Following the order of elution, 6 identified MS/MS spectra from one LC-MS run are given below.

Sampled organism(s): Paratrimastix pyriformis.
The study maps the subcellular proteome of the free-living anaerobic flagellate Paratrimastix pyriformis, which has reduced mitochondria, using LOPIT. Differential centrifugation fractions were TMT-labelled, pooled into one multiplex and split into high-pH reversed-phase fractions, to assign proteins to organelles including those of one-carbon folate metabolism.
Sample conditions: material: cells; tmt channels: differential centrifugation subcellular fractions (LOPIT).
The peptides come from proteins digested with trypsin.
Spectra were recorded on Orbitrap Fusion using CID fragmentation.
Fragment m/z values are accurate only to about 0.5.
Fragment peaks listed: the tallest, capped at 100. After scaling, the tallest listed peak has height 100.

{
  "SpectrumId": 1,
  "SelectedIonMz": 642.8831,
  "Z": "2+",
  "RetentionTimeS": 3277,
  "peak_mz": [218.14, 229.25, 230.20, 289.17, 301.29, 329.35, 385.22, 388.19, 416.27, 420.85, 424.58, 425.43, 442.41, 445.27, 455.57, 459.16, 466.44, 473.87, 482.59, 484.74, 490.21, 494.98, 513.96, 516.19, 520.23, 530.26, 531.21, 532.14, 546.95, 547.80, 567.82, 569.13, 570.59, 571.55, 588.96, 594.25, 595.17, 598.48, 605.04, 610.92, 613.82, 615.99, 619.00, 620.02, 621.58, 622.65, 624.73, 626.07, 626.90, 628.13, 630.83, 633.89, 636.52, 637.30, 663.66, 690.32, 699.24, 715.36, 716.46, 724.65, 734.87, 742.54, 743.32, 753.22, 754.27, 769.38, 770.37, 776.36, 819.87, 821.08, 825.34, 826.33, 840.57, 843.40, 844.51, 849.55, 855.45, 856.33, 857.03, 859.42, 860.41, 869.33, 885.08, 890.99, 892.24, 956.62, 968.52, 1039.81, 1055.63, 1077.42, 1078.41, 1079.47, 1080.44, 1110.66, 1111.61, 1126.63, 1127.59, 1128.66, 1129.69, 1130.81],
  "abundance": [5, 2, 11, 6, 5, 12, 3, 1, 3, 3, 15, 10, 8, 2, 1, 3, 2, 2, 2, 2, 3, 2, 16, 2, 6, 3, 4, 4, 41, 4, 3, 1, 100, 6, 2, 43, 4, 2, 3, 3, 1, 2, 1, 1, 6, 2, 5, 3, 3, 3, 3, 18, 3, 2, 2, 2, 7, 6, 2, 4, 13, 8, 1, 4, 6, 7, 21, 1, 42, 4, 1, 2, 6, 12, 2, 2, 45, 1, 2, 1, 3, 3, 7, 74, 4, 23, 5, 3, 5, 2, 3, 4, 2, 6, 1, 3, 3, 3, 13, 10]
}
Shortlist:
#1 (tmt)-VLQAQAQAAR - firm, 99%
Explained intensity: 29%
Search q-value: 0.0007
Species: Paratrimastix pyriformis
Neutral mass: 1283.752 Da
What each peak is: [(715.36, "y(7)"), (843.40, "y(8)"), (956.62, "y(9)"), (329.35, "b(1)"), (442.41, "b(2)"), (570.59, "b(3)"), (840.57, "b(6)"), (968.52, "b(7)"), (1039.81, "b(8)"), (1110.66, "b(9)"), (424.58, "b(2)-H2O"), (301.29, "a(1)"), (633.89, "parent-H2O 2+"), (571.55, "b(3) isotope"), (716.46, "y(7) isotope"), (844.51, "y(8) isotope"), (1111.61, "b(9) isotope")]

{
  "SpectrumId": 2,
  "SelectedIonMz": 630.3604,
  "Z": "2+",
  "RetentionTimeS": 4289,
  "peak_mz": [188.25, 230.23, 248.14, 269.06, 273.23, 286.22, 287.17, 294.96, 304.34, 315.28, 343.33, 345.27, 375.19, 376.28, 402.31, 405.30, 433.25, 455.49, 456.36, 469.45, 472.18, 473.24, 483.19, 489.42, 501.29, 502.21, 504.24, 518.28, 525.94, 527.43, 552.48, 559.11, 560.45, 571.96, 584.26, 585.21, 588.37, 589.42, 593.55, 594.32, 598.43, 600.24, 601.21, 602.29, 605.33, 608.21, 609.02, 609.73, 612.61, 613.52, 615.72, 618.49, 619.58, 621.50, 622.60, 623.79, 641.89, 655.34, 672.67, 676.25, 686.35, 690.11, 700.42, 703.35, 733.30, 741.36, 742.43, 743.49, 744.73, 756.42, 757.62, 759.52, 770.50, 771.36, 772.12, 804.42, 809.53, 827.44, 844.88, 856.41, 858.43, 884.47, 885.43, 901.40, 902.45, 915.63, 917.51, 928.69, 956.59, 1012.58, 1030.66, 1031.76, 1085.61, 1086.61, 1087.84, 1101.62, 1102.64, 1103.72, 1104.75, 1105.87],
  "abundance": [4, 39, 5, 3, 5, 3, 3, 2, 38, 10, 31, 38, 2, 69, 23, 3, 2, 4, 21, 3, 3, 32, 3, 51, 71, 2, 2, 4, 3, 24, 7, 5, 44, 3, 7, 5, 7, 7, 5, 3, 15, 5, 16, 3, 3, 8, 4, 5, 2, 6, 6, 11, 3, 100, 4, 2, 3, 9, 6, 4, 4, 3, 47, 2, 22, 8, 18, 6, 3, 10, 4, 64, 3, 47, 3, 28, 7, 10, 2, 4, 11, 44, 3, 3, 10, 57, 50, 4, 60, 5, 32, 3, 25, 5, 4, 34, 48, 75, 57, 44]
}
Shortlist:
#1 (tmt)-LLAGATAEER - firm, 99%
Explained intensity: 28%
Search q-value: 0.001
Species: Paratrimastix pyriformis
Neutral mass: 1258.706 Da
What each peak is: [(304.34, "y(2)"), (433.25, "y(3)"), (504.24, "y(4)"), (605.33, "y(5)"), (733.30, "y(7)"), (804.42, "y(8)"), (917.51, "y(9)"), (343.33, "b(1)"), (456.36, "b(2)"), (527.43, "b(3)"), (655.34, "b(5)"), (756.42, "b(6)"), (827.44, "b(7)"), (956.59, "b(8)"), (1085.61, "b(9)"), (286.22, "y(2)-H2O"), (287.17, "y(2)-NH3"), (588.37, "y(5)-NH3"), (809.53, "b(7)-H2O"), (315.28, "a(1)"), (621.50, "parent-H2O 2+"), (757.62, "b(6) isotope"), (1086.61, "b(9) isotope")]

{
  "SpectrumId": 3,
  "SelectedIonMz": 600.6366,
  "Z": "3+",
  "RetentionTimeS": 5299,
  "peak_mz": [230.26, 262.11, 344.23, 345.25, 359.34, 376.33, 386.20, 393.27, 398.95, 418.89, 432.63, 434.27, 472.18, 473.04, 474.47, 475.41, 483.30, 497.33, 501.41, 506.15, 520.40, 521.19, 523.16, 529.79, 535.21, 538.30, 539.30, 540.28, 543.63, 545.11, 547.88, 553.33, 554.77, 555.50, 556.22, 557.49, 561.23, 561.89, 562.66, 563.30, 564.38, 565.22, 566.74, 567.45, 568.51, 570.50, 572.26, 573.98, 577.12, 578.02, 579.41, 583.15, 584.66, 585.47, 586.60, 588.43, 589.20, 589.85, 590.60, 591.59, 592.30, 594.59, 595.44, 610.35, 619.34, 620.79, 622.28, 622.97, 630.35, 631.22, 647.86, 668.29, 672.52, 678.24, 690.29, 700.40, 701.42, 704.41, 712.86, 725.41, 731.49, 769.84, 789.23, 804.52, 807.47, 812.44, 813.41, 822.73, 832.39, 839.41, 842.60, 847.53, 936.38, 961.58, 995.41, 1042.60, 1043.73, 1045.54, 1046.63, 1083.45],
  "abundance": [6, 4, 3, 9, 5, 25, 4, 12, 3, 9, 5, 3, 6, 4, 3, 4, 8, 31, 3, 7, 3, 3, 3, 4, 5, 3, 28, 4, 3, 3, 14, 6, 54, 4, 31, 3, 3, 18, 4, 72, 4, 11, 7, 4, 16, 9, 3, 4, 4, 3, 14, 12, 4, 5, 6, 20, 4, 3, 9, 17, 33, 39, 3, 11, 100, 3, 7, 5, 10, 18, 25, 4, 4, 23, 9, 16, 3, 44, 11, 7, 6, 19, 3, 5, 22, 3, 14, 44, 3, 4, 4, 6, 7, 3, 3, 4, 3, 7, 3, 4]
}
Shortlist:
#1 (tmt)-RPSFFEEDGIMSR - firm, 99%
Explained intensity: 44%
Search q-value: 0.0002
Species: Paratrimastix pyriformis
Neutral mass: 1798.888 Da
What each peak is: [(262.11, "y(2)"), (393.27, "y(3)"), (563.30, "y(5)"), (678.24, "y(6)"), (807.47, "y(7)"), (936.38, "y(8)"), (1083.45, "y(9)"), (386.20, "b(1)"), (483.30, "b(2)"), (570.50, "b(3)"), (497.33, "b(6) 2+"), (561.89, "b(7) 2+"), (619.34, "b(8) 2+"), (647.86, "b(9) 2+"), (704.41, "b(10) 2+"), (769.84, "b(11) 2+"), (813.41, "b(12) 2+"), (700.40, "b(4)-NH3"), (610.35, "b(8)-H2O 2+"), (594.59, "parent-H2O 3+"), (564.38, "y(5) isotope"), (701.42, "b(4)-NH3 isotope")]

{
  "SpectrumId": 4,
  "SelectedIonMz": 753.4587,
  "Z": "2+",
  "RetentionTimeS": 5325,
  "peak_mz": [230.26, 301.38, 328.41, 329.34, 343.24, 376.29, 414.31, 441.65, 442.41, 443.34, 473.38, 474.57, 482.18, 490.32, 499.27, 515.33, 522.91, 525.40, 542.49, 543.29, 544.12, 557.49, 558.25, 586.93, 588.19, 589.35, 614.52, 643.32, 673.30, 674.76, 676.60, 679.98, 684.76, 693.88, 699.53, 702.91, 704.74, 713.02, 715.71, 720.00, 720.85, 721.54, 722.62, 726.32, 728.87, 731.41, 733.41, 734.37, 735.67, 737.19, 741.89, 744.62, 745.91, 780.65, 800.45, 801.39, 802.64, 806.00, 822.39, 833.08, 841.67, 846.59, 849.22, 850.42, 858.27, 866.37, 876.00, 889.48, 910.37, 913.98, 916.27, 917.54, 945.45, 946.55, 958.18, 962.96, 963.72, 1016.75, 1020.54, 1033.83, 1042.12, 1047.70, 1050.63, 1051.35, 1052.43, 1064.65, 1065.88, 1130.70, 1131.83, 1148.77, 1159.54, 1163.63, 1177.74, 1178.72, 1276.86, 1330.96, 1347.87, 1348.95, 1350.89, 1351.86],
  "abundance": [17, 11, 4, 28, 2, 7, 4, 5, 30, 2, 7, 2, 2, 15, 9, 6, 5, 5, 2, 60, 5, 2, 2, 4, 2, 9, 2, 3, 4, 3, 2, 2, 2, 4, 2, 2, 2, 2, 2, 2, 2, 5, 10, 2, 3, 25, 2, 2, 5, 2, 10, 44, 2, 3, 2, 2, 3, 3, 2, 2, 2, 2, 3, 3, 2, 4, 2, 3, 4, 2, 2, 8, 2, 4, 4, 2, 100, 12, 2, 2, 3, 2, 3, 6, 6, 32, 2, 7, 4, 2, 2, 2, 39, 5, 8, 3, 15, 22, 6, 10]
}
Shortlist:
#1 (tmt)-VLTPNYVNK(tmt) - firm, 99%
Explained intensity: 59%
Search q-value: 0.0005
Species: Paratrimastix pyriformis
Neutral mass: 1504.903 Da
What each peak is: [(376.29, "y(1)"), (490.32, "y(2)"), (589.35, "y(3)"), (963.72, "y(6)"), (1064.65, "y(7)"), (1177.74, "y(8)"), (329.34, "b(1)"), (442.41, "b(2)"), (543.29, "b(3)"), (917.54, "b(6)"), (1016.75, "b(7)"), (1130.70, "b(8)"), (473.38, "y(2)-NH3"), (946.55, "y(6)-NH3"), (525.40, "b(3)-H2O"), (301.38, "a(1)"), (414.31, "a(2)"), (515.33, "a(3)"), (744.62, "parent-H2O 2+"), (443.34, "b(2) isotope"), (474.57, "y(2)-NH3 isotope"), (544.12, "b(3) isotope"), (1131.83, "b(8) isotope"), (1178.72, "y(8) isotope")]

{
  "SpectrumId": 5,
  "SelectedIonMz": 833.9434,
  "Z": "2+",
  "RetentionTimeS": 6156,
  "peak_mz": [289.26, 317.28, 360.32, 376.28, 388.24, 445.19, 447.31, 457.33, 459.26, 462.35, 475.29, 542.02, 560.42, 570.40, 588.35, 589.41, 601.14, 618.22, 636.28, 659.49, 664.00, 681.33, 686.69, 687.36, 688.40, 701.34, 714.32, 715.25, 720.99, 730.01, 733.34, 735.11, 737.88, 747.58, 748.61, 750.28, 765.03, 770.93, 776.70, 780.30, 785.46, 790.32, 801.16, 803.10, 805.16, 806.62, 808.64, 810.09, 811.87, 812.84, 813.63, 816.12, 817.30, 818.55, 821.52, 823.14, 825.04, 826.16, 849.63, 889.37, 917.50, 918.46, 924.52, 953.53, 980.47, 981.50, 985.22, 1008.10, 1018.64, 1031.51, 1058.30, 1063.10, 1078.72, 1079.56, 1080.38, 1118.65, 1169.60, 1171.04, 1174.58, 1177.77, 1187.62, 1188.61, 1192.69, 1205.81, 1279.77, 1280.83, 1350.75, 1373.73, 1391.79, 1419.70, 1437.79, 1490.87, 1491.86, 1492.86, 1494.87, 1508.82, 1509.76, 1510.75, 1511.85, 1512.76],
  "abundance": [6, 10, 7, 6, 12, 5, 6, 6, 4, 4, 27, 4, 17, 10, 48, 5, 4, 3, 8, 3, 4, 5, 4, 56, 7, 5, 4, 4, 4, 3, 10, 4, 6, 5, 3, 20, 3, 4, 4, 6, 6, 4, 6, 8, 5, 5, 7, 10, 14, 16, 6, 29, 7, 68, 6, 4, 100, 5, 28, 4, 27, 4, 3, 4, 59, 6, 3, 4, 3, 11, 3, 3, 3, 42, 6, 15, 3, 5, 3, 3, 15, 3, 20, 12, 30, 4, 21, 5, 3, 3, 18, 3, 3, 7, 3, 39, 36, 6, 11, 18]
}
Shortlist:
#1 (tmt)-SASLVMVNSSWTR - firm, 99%
Explained intensity: 64%
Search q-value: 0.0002
Species: Paratrimastix pyriformis
Neutral mass: 1665.872 Da
What each peak is: [(462.35, "y(3)"), (636.28, "y(5)"), (750.28, "y(6)"), (849.63, "y(7)"), (980.47, "y(8)"), (1079.56, "y(9)"), (1192.69, "y(10)"), (1279.77, "y(11)"), (1350.75, "y(12)"), (317.28, "b(1)"), (388.24, "b(2)"), (475.29, "b(3)"), (588.35, "b(4)"), (687.36, "b(5)"), (818.55, "b(6)"), (917.50, "b(7)"), (1031.51, "b(8)"), (1118.65, "b(9)"), (1205.81, "b(10)"), (1391.79, "b(11)"), (1492.86, "b(12)"), (733.34, "y(6)-NH3"), (1174.58, "y(10)-H2O"), (457.33, "b(3)-H2O"), (570.40, "b(4)-H2O"), (1187.62, "b(10)-H2O"), (1373.73, "b(11)-H2O"), (289.26, "a(1)"), (360.32, "a(2)"), (447.31, "a(3)"), (560.42, "a(4)"), (659.49, "a(5)"), (825.04, "parent-H2O 2+"), (589.41, "b(4) isotope"), (688.40, "b(5) isotope"), (918.46, "b(7) isotope"), (981.50, "y(8) isotope"), (1080.38, "y(9) isotope"), (1280.83, "y(11) isotope")]

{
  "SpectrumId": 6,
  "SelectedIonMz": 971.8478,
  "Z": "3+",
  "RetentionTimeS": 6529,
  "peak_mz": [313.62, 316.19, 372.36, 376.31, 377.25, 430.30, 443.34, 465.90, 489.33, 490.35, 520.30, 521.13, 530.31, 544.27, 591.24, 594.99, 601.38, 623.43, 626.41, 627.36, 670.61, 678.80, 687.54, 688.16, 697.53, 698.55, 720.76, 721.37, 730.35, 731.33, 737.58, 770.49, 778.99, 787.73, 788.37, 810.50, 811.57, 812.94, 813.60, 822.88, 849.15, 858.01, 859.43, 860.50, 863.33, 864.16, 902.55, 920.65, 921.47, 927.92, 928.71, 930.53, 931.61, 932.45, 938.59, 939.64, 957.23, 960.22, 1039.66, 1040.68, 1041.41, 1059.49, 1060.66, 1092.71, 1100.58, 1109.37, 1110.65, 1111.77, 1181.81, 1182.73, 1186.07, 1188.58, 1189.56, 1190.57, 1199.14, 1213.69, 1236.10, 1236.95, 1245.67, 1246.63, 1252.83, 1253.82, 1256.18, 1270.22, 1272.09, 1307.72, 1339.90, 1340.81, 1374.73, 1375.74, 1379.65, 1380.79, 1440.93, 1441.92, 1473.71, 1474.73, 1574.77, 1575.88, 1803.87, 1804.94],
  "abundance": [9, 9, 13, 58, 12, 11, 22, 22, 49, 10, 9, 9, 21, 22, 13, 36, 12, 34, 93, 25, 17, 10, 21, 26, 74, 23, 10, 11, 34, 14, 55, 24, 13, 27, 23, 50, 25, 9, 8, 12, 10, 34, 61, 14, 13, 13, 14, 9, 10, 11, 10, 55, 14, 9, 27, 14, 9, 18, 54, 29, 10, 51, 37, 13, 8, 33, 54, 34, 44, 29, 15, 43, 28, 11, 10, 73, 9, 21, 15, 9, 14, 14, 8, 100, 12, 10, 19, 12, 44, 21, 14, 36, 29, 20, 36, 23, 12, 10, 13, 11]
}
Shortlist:
#1 (tmt)-AAATGEEAEEGEVTSAAATQLAHLK(tmt) - firm, 99%
Explained intensity: 75%
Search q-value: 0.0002
Species: Paratrimastix pyriformis
Neutral mass: 2912.522 Da
What each peak is: [(376.31, "y(1)"), (489.33, "y(2)"), (626.41, "y(3)"), (697.53, "y(4)"), (810.50, "y(5)"), (938.59, "y(6)"), (1039.66, "y(7)"), (520.30, "y(7) 2+"), (1110.65, "y(8)"), (1181.81, "y(9)"), (1252.83, "y(10)"), (1339.90, "y(11)"), (670.61, "y(11) 2+"), (1440.93, "y(12)"), (770.49, "y(13) 2+"), (927.92, "y(16) 2+"), (1186.07, "y(21) 2+"), (1236.10, "y(22) 2+"), (372.36, "b(2)"), (443.34, "b(3)"), (544.27, "b(4)"), (601.38, "b(5)"), (730.35, "b(6)"), (859.43, "b(7)"), (930.53, "b(8)"), (1059.49, "b(9)"), (1188.58, "b(10)"), (594.99, "b(10) 2+"), (1245.67, "b(11)"), (623.43, "b(11) 2+"), (1374.73, "b(12)"), (688.16, "b(12) 2+"), (1473.71, "b(13)"), (737.58, "b(13) 2+"), (1574.77, "b(14)"), (788.37, "b(14) 2+"), (1803.87, "b(17)"), (902.55, "b(17) 2+"), (1109.37, "b(21) 2+"), (920.65, "y(6)-H2O"), (678.80, "b(12)-H2O 2+"), (778.99, "b(14)-H2O 2+"), (858.01, "b(16)-H2O 2+"), (1092.71, "y(19) 2+ or y(8)-H2O"), (377.25, "y(1) isotope"), (490.35, "y(2) isotope"), (627.36, "y(3) isotope"), (698.55, "y(4) isotope"), (731.33, "b(6) isotope"), (811.57, "y(5) isotope"), (860.50, "b(7) isotope"), (931.61, "b(8) isotope"), (939.64, "y(6) isotope"), (1040.68, "y(7) isotope"), (1060.66, "b(9) isotope"), (1111.77, "y(8) isotope"), (1182.73, "y(9) isotope"), (1189.56, "b(10) isotope"), (1246.63, "b(11) isotope"), (1253.82, "y(10) isotope"), (1340.81, "y(11) isotope"), (1375.74, "b(12) isotope"), (1441.92, "y(12) isotope"), (1474.73, "b(13) isotope"), (1575.88, "b(14) isotope"), (1804.94, "b(17) isotope")]